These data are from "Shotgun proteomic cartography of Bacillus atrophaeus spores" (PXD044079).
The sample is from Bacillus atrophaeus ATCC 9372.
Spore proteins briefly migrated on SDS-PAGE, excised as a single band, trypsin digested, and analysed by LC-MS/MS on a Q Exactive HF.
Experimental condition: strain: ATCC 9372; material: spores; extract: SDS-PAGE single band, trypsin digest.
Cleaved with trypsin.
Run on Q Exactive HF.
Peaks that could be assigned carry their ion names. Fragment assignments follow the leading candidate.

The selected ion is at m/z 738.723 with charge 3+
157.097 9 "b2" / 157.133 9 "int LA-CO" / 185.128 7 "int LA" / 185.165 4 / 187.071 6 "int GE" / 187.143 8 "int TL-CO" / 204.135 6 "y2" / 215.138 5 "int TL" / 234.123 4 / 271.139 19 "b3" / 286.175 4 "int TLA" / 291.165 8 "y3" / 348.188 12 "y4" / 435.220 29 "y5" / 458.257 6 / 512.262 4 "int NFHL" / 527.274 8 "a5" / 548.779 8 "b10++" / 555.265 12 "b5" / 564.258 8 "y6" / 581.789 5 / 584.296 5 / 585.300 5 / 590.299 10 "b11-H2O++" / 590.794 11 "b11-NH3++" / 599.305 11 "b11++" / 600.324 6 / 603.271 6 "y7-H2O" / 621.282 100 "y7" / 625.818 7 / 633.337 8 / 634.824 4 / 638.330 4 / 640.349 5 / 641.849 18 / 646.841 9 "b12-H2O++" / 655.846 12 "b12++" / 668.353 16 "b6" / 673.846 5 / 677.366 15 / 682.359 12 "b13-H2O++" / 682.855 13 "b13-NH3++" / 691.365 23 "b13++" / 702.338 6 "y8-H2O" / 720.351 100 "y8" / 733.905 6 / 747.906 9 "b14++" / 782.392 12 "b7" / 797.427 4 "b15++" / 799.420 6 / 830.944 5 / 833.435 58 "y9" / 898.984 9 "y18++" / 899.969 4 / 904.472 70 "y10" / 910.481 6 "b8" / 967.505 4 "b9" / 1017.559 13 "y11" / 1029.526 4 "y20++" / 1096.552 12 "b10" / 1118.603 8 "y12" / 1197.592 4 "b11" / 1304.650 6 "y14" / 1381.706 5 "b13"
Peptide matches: {"GVNFHLNKGETLAIVGESGSGK": "99%"}
Calculated mass: 2213.1440 Da | Explained intensity: 86% | Backbone bonds with an ion: 19 of 21 | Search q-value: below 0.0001 | Organism: Bacillus atrophaeus | Observed mass: 2213.147 Da | Order taken from the database: G1-V2, G21-K22